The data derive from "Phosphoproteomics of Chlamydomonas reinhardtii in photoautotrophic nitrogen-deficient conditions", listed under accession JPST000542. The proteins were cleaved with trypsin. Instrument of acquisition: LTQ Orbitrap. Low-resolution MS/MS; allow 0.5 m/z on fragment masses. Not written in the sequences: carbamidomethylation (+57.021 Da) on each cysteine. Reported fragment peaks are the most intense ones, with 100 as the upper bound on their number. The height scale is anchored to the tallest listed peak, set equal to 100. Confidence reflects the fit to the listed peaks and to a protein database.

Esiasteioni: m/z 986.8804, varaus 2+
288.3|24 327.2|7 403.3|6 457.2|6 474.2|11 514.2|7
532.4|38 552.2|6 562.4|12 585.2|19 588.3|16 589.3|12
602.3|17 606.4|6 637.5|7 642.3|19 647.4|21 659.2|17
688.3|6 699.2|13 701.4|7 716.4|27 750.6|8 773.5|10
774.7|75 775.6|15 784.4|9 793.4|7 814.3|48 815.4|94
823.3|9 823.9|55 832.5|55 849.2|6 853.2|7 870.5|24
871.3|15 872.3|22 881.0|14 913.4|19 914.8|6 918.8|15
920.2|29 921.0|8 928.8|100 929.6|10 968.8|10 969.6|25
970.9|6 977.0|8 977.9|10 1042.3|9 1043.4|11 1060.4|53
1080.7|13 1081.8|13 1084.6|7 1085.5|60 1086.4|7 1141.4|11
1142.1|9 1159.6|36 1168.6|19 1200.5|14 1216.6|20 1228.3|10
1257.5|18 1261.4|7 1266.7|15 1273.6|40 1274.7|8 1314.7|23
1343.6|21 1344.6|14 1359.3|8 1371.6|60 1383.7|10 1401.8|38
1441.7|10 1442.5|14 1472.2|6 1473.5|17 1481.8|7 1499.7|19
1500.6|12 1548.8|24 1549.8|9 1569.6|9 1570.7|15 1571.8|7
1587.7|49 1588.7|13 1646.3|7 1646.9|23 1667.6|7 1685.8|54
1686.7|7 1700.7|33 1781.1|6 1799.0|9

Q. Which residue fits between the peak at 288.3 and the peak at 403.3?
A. gap=115.0; residue=aspartate (D); residue mass=115.0

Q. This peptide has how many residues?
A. Peptide length = 19 residues.

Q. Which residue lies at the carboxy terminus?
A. Arginine, R.

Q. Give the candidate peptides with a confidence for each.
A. NPDFGAGGGDGDVS(+79.97)DEDIR
Match probability: 99%

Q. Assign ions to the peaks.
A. y2 (288.3) | y3 (403.3) | y4 (532.4) | y5 (647.4) | y6 (814.3) | y7 (913.4) | y9 (1085.5) | y10 (1200.5) | y11 (1257.5) | y12 (1314.7) | y13 (1371.6) | y14 (1442.5) | y15 (1499.7) | y15++ (750.6) | y16 (1646.9) | y16++ (823.9) | b3 (327.2) | b4 (474.2) | b6 (602.3) | b7 (659.2) | b9 (773.5) | b12 (1060.4) | b15 (1441.7) | b16 (1570.7) | b17 (1685.8) | y7-H3PO4 (815.4) | y10-H3PO4++ (552.2) | y12-H3PO4 (1216.6) | y13-H3PO4 (1273.6) | y13-H3PO4++ (637.5) | y15-H3PO4 (1401.8) | y15-H2O (1481.8) | y15-H3PO4++ (701.4) | y16-H3PO4 (1548.8) | y17-H3PO4++ (832.5) | b4-NH3 (457.2) | b6-NH3 (585.2) | b7-NH3 (642.3) | b10-H2O (870.5) | b12-H2O (1042.3) | b12-NH3 (1043.4) | b15-H3PO4 (1343.6) | b17-H3PO4 (1587.7) | b17-H2O (1667.6) | b18-H3PO4 (1700.7) | a8 (688.3) | b8 or y6-H3PO4 (716.4) | b13 or y11-H3PO4 (1159.6) | precursor-H2O++ (977.9) | b10-H2O M+1 (871.3) | y9 M+1 (1086.4) | y13-H3PO4 M+1 (1274.7) | y15 M+1 (1500.6) | y16-H3PO4 M+1 (1549.8) | b16 M+1 (1571.8) | b17-H3PO4 M+1 (1588.7) | b17 M+1 (1686.7)

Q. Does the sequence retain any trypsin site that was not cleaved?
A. It has none.